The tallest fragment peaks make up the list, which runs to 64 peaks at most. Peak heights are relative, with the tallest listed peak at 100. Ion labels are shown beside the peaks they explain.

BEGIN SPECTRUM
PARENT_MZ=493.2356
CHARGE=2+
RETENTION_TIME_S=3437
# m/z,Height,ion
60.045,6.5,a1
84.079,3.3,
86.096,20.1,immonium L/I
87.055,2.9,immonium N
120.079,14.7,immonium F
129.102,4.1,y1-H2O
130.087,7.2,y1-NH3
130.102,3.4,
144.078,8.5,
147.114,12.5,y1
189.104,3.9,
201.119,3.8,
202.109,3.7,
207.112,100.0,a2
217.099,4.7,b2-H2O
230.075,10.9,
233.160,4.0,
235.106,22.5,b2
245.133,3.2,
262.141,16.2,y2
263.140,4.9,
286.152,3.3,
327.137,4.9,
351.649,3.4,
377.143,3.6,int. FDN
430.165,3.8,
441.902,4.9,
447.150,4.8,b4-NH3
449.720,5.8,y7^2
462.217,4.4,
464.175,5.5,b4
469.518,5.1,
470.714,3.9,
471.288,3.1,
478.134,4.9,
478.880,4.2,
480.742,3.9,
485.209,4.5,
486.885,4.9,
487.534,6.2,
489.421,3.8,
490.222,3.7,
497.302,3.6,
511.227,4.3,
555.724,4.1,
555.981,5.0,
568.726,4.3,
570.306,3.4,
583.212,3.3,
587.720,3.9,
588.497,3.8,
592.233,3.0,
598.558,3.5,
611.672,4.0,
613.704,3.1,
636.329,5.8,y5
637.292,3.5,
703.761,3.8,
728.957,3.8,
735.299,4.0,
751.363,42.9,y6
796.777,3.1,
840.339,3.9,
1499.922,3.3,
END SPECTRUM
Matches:
1. SFDNFLDK, 0.99
Molecular formula: C45H64N10O15
Theoretical neutral mass: 984.4553 Da
Mass error: +1.4 ppm
Share of listed intensity explained: 59%
Species: Haloferax mediterranei

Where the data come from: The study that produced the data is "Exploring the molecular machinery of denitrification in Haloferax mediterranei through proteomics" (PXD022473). Sample species: Haloferax mediterranei ATCC 33500. The peptides result from digestion with trypsin. The fragmentation method was CID.